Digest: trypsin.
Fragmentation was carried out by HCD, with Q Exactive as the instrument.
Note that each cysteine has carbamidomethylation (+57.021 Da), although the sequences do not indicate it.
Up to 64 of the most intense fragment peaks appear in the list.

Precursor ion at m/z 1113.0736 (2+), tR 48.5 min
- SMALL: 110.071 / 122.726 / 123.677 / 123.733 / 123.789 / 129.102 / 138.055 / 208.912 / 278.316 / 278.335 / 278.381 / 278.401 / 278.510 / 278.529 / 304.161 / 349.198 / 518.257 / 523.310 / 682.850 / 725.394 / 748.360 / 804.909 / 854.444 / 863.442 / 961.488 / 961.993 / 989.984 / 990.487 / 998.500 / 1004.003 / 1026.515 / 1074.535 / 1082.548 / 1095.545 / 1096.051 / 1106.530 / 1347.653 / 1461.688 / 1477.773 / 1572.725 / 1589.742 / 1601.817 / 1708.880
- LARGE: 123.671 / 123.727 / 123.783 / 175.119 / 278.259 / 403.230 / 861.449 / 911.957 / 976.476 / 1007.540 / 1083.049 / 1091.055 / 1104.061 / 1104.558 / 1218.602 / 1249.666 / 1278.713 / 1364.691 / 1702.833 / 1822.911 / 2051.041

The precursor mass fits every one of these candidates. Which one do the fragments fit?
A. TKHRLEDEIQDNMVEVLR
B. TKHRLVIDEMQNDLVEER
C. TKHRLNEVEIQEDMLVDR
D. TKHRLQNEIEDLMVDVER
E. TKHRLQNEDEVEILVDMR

D fits best.

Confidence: near certain
Peak identities: 110.071 [H immonium]; 175.119 [y1]; 304.161 [y2]; 349.198 [b3-H2O]; 403.230 [y3]; 518.257 [y4]; 523.310 [b4]; 682.850 [b11^2+]; 748.360 [y6]; 804.909 [b13^2+]; 854.444 [b14^2+]; 861.449 [y7]; 911.957 [b15^2+]; 961.488 [b16^2+]; 976.476 [y8]; 989.984 [y16-NH3^2+]; 990.487 [y16-NH3^2+ M+1]; 998.500 [y16^2+]; 1007.540 [b8]; 1104.061 [p-H2O^2+]; 1104.558 [p-NH3^2+]; 1218.602 [y10]; 1249.666 [b10]; 1347.653 [y11]; 1364.691 [b11]; 1461.688 [y12]; 1477.773 [b12]; 1572.725 [y13-NH3]; 1589.742 [y13]; 1702.833 [y14]; 1822.911 [b15]